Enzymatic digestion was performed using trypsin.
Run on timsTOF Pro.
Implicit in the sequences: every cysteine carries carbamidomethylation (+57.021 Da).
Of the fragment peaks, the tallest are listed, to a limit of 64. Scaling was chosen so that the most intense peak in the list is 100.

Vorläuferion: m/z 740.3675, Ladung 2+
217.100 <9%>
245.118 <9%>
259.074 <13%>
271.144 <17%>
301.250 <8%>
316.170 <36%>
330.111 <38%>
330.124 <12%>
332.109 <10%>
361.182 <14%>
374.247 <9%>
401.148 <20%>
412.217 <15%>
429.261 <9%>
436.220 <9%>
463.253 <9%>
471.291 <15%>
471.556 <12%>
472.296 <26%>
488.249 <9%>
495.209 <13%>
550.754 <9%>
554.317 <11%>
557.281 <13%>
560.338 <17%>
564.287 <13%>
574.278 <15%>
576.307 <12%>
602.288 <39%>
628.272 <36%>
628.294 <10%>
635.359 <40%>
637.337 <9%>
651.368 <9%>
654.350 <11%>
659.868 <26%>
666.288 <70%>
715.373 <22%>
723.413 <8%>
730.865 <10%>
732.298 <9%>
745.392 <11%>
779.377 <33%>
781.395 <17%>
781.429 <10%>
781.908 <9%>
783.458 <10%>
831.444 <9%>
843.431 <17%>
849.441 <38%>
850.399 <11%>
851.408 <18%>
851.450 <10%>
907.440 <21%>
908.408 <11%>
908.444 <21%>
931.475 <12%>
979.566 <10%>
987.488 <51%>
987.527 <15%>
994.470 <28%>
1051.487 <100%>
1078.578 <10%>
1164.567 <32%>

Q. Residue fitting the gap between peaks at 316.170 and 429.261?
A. Observed difference: 113.091. Matching residue: leucine or isoleucine (L/I). Residue mass: 113.084.

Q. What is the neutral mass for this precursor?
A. Take the m/z, subtract 1.00728, multiply what remains by 2, and you get 1478.720 Da.

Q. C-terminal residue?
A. Arginine, R.

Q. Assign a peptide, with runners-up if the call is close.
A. AMILGSGALSAM(+15.99)DAR
Posterior probability: 99%
Competing matches: none found

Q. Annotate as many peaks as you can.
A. b3 = 316.17; y3 = 361.18; b4 = 429.26; y12-NH3++ = 574.28; y6-CH4SO = 602.29; y6 = 666.29; y7-CH4SO = 715.37; y7 = 779.38; y9-CH4SO = 843.43; y8 = 850.40; y9 = 907.44; y9 M+1 = 908.44; y11-CH4SO = 987.49; y10 = 994.47; y11 = 1051.49; y12 = 1164.57

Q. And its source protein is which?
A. Lysophospholipase 1 (plb1, P78854), residues 125 to 139.

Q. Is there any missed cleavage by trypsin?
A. The peptide contains none.